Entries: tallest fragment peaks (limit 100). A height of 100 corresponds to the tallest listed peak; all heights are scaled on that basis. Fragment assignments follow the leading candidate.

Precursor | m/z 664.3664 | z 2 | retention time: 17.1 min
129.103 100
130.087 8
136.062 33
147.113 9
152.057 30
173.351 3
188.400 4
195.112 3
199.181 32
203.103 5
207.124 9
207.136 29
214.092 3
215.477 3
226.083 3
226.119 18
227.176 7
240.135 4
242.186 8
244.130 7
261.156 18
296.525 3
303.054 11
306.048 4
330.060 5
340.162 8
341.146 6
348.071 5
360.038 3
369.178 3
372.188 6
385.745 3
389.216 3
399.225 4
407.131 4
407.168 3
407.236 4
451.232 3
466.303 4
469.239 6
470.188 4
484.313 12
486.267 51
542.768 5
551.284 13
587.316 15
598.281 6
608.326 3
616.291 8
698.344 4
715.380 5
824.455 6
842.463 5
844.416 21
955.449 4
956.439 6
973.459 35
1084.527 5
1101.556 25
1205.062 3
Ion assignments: 147.113 -> y1 | 261.156 -> y2 | 389.216 -> y3 | 486.267 -> y4 | 587.316 -> y5 | 715.380 -> y6 | 844.416 -> y7 | 973.459 -> y8 | 1101.556 -> y9 | 551.284 -> y9++ | 227.176 -> b2 | 484.313 -> b4 | 842.463 -> b7 | 129.103 -> y1-H2O | 130.087 -> y1-NH3 | 244.130 -> y2-NH3 | 372.188 -> y3-NH3 | 469.239 -> y4-NH3 | 698.344 -> y6-NH3 | 955.449 -> y8-H2O | 956.439 -> y8-NH3 | 1084.527 -> y9-NH3 | 542.768 -> y9-NH3++ | 466.303 -> b4-H2O | 824.455 -> b7-H2O | 199.181 -> a2 | 226.119 -> PQ internal | 242.186 -> LK internal | 340.162 -> PQN internal
Suggested sequence: LLKEEQTPQNK
Confidence: near certain, 99%
Modifications: none; Formula: C57H98N16O20; Bond coverage: 9 of 10; From protein: L-lactate dehydrogenase A chain (LDHA, P00338); Precursor neutral mass: 1326.718 Da; Order not shown by the fragments: none

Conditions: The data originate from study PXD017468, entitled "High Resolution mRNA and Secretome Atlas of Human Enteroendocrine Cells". The sample material stems from Homo sapiens. Conditions of this sample: material: organoid conditioned medium; treatment: forskolin; dose: 10 µM; time: 24 h secretion after 5 days differentiation; extract: 10 kDa filtrate, endogenous peptides. Proteins were proteolysed with trypsin. Fragmentation was carried out by HCD, with Q Exactive HF as the instrument.